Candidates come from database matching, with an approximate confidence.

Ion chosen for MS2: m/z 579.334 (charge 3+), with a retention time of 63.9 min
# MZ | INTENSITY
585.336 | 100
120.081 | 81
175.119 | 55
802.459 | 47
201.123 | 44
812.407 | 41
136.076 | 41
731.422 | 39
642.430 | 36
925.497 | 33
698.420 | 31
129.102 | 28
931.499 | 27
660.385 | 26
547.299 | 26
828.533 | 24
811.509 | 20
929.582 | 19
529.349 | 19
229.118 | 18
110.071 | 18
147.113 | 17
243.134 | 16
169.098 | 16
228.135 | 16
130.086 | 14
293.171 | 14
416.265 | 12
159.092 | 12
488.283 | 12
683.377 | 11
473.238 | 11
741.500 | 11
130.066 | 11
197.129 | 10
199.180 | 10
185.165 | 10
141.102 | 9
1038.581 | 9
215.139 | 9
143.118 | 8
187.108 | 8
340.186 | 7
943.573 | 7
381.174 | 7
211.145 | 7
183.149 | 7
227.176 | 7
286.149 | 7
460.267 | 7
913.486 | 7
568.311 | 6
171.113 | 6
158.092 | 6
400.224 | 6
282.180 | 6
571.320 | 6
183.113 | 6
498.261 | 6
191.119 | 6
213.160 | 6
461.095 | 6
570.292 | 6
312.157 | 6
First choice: KQSEPLEIILPALER
Assignment confidence: firm, 99%
Modifications: none
Molecular formula: C78H134N20O24
Matched intensity: 53%
Measured neutral mass: 1734.980 Da
Stretches of unproven order: K1-E4, L13-E14
Peak annotations: y_1 175.119, y_4 488.283, y_5 585.336, y_5 2+ 293.171, y_6 698.420, y_7 811.509, b_4 473.238, b_5 570.292, b_6 683.377, b_7 812.407, b_8 925.497, b_9 1038.581, b_12 2+ 660.385, y_1-NH3 158.092, y_2-H2O 286.149, y_3-NH3 400.224, y_5-NH3 568.311, y_13-H2O 2+ 731.422, b_2-H2O 2+ 120.081, int(PA-CO) 141.102, int(PA) 169.098, int(PL-CO) 183.149, int(II-CO) 199.180, int(PL) 211.145, int(LE-CO) 215.139, int(II) 227.176, int(LE) 243.134, int(LPA) 282.180, int(EPL) 340.186
Probably mixed in: GGLEAALSWVR, charge 2, m/z 579.82; its peaks: b_3 228.135, y_3 460.267, y_4 547.299, y_7 802.459, y_8 931.499

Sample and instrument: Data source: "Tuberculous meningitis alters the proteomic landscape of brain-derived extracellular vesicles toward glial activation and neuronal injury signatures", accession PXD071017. Species: Oryctolagus cuniculus. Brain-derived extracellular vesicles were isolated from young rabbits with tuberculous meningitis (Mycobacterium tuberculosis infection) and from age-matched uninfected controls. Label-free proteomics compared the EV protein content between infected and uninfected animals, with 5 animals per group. Sample details: material: brain-derived extracellular vesicles. Enzymatic digestion was performed using trypsin. The instrument used was Orbitrap Exploris 240.